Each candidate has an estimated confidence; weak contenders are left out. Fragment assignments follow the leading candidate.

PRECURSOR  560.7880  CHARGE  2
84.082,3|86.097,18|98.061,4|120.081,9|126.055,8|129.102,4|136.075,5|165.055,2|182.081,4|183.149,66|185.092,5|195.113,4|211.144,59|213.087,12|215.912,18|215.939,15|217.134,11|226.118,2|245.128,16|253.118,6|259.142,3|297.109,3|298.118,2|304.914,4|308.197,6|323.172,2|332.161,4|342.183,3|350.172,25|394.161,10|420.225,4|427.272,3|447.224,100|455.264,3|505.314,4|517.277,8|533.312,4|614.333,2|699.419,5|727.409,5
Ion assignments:
182.081,y1
297.109,y2
394.161,y3
195.113,b2
517.277,b5
614.333,b6
727.409,b7
699.419,a7
86.097,imm(L/I)
136.075,imm(Y)
Top hit: PPPPQPIPDY
Certainty: 0.90
Other possibilities: none close
Modified residues: none | Calculated monoisotopic mass: 1119.5601 Da | Precursor mass error: +1.2 ppm | Explained intensity: 13% | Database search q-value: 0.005 | Precursor neutral mass: 1119.561 Da

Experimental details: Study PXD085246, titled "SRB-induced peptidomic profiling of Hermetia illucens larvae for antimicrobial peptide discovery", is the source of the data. Derived from Hermetia illucens. The sample: material: whole larvae; time: fifth-instar larvae, 24 h after challenge; treatment: untreated control; extract: 8 M urea lysate, ultrafiltration filtrate (peptides). There was no protease digestion in this experiment. Fragmentation was carried out by HCD, with Q Exactive HF-X as the instrument.